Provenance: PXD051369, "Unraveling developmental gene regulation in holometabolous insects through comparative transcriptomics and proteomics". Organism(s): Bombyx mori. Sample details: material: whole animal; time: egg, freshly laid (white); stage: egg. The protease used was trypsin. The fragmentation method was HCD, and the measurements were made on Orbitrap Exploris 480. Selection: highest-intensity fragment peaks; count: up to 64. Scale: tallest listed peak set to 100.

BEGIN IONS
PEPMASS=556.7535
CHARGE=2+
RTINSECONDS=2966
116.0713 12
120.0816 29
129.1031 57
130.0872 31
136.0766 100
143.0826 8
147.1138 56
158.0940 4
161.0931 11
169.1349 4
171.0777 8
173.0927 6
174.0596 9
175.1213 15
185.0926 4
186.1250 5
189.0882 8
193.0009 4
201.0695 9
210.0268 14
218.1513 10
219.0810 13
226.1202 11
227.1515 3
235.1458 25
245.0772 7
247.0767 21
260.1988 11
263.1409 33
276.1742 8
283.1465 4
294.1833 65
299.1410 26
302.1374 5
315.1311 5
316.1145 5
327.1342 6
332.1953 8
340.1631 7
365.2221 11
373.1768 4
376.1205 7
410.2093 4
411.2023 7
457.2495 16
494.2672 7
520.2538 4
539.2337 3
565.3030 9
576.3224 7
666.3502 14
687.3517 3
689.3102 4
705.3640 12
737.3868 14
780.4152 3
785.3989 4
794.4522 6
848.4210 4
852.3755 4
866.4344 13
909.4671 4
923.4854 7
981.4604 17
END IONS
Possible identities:
1. MDEATAEFAK (firm)
Elemental formula: C47H73N11O18S
Calculated mass: 1111.4856 Da
Error: +6.2 ppm
Bonds covered: 9 of 9
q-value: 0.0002
Measured neutral mass: 1111.492 Da
Ion assignments: 129.10 -> y1-H2O, 147.11 -> y1, 130.09 -> y1-NH3, 120.08 -> imm F, 247.08 -> b2, 981.46 -> y9, 666.35 -> y6, 737.39 -> y7, 219.08 -> a2, 866.43 -> y8, 365.22 -> y3, 218.15 -> y2, 565.30 -> y5, 494.27 -> y4, 376.12 -> b3, 302.14 -> internal EAT, 316.11 -> internal DEA, 848.42 -> y8-H2O, 373.18 -> internal EATA